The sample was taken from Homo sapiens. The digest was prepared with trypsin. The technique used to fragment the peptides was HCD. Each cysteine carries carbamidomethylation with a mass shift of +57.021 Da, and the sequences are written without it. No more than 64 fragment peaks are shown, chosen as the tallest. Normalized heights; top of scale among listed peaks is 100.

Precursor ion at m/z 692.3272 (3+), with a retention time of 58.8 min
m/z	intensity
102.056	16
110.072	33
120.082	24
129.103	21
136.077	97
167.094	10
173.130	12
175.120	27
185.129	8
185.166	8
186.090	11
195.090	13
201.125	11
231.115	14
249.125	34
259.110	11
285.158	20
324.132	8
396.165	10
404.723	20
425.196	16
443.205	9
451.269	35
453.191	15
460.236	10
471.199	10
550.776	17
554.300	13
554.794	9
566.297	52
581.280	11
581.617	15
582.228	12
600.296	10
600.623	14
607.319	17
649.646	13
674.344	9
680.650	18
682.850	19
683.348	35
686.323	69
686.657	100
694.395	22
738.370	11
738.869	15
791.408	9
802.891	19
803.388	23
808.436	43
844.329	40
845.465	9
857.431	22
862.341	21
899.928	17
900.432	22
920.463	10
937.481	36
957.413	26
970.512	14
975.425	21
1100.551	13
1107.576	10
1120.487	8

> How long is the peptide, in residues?
16 amino acid residues.

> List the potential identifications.
EFGHEFDLYENKDYIR (firm)

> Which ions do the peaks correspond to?
175.120 -> y1, 451.269 -> y3, 566.297 -> y4, 694.395 -> y5, 808.436 -> y6, 404.723 -> y6++, 937.481 -> y7, 1100.551 -> y8, 550.776 -> y8++, 607.319 -> y9++, 738.370 -> y11++, 802.891 -> y12++, 581.280 -> y13+++, 899.928 -> y14++, 471.199 -> b4, 862.341 -> b7, 975.425 -> b8, 791.408 -> y6-NH3, 920.463 -> y7-NH3, 460.236 -> y7-H2O++, 259.110 -> b2-H2O, 453.191 -> b4-H2O, 582.228 -> b5-H2O, 844.329 -> b7-H2O, 957.413 -> b8-H2O, 1120.487 -> b9-H2O, 102.056 -> a1, 249.125 -> a2, 443.205 -> a4, 686.323 -> prec-H2O+++, 686.657 -> prec-NH3+++, 167.094 -> internal GH-CO, 195.090 -> internal GH, 324.132 -> internal GHE, 110.072 -> imm. H, 120.082 -> imm. F, 136.077 -> imm. Y, 581.617 -> y13+++ 13C, 738.869 -> y11++ 13C, 803.388 -> y12++ 13C, 900.432 -> y14++ 13C